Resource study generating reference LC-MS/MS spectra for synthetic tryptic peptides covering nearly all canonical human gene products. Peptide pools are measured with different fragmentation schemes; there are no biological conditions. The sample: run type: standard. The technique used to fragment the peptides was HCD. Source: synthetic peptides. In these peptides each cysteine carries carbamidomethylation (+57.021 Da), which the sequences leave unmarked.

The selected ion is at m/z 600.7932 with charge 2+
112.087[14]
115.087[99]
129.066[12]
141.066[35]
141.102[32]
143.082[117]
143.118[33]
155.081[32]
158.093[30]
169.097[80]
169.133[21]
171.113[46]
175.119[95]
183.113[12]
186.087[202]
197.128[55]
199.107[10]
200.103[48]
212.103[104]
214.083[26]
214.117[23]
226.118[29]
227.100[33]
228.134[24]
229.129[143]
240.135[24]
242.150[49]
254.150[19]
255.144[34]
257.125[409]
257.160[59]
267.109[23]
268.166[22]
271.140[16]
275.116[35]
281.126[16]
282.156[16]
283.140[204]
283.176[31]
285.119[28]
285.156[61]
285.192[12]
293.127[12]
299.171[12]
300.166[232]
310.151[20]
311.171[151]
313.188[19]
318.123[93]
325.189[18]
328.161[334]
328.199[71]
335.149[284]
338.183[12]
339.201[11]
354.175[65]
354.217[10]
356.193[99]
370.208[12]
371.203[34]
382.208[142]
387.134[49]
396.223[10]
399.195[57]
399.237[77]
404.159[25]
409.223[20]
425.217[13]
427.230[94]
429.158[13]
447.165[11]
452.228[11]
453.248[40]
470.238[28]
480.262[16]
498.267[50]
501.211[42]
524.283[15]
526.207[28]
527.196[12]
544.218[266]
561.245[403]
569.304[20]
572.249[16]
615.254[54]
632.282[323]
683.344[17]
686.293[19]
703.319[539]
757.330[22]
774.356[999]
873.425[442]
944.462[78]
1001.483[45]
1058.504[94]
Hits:
1. AAGGAVAAAPECR (secure)
Modifications: only the fixed ones
Formula: C48H81N17O17S
Monoisotopic mass: 1199.5717 Da
Mass error: +0.1 ppm
Intensity explained: 79%
Backbone bonds with an ion: 10 of 12
Precursor neutral mass: 1199.572 Da
Residues whose order the peaks leave open: P10-E11
Assigned peaks: 112.09: Imm-R-NH3, 115.09: a2, 129.07: int(AG), 141.10: int(AP-CO), 143.08: b2, 143.12: int(AV-CO), 158.09: y1-NH3, 169.10: int(AP), 171.11: int(AV), 175.12: y1, 186.09: int(AGG), 199.11: int(PE-CO), 200.10: b3, 214.12: int(AAA), 227.10: int(PE), 228.13: int(GAV), 229.13: a4, 240.14: int(AAP), 242.15: int(AVA), 257.13: b4, 285.16: int(GGAV), 299.17: int(GAVA), 300.17: a5, 310.15: b5-H2O, 311.17: int(AAAP), 313.19: int(AVAA), 318.12: y2-NH3, 328.16: b5, 335.15: y2, 387.13: int(PEC), 399.24: a6, 409.22: b6-H2O, 427.23: b6, 447.17: y3-NH3, 498.27: b7, 544.22: y4-NH3, 561.25: y4, 569.30: b8, 615.25: y5-NH3, 632.28: y5, 686.29: y6-NH3, 703.32: y6, 757.33: y7-NH3, 774.36: y7, 873.43: y8, 944.46: y9, 1001.48: y10, 1058.50: y11